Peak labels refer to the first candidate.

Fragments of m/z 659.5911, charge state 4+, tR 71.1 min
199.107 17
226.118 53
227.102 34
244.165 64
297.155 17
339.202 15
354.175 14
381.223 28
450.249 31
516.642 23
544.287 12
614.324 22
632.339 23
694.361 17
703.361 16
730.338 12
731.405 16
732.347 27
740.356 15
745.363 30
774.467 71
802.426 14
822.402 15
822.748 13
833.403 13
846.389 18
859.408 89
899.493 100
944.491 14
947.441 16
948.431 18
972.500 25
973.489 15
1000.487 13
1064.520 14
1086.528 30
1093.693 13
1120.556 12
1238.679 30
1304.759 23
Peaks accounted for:
| m/z | ion |
|---|---|
| 381.223 | y3 +PHK |
| 544.287 | y4 +Y |
| 732.347 | y6 +GM |
| 846.389 | y7 +N |
| 947.441 | y8 +T |
| 354.175 | y9+++ +L |
| 833.403 | y14++ |
| 1120.556 | y19++ |
| 822.402 | y21+++ +PQ |
| 972.500 | b18-NH3++ |
Possible identities: {"AVPQLQGYLRSQFSLTNGMYPHK": "fairly high"}
Calculated monoisotopic mass: 2634.3377 Da; Error: -0.9 ppm; Share of listed intensity explained: 17%; Bonds covered: 9 of 22; Order not fixed by the main ion series: A1-V2, P3-Q4, L5-L9, R10-S14, G18-M19, P21-K23
Likely co-fragmented peptide: AIRESGMNLNPEVEGTLIRVPIPK [z=4] - y2 244.165, b6 614.324, b7 745.363, b8 859.408, b10 1086.528

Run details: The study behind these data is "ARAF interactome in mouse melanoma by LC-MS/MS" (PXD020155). The material is from Mus musculus. Experimental condition: strain: NRAS-mutated mouse melanoma cells; material: cultured melanoma cells; medium: HAM F-12 with 10% fetal bovine serum; extract: anti-ARAF immunoprecipitation, on-bead tryptic digest. The proteins underwent trypsin digestion. Data were collected with HCD fragmentation on Q Exactive HF-X.